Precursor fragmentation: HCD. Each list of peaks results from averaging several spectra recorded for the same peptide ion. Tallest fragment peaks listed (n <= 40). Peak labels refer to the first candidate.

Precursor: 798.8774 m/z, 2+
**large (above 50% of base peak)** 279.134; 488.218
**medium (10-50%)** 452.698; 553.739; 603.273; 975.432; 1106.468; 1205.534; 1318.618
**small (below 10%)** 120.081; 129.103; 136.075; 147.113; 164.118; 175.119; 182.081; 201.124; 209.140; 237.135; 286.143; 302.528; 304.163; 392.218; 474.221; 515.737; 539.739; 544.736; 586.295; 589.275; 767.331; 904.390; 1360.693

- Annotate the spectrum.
  182.081: y1+; 279.134: y2+; 392.218: y3+; 286.143: b3+; 767.331: b8+; 904.390: b9+; 452.698: b9++; 975.432: b10+; 488.218: b10++; 1106.468: b11+; 553.739: b11++; 1205.534: b12+; 603.273: b12++; 1318.618: b13+; 544.736: b11-H2O++; 201.124: a2+; 136.075: Imm-Y

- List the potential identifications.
  VEGAHSGEHAMVLPY, 99%

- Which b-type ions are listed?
  b3, b8, b9, b10, b11, b12 and b13.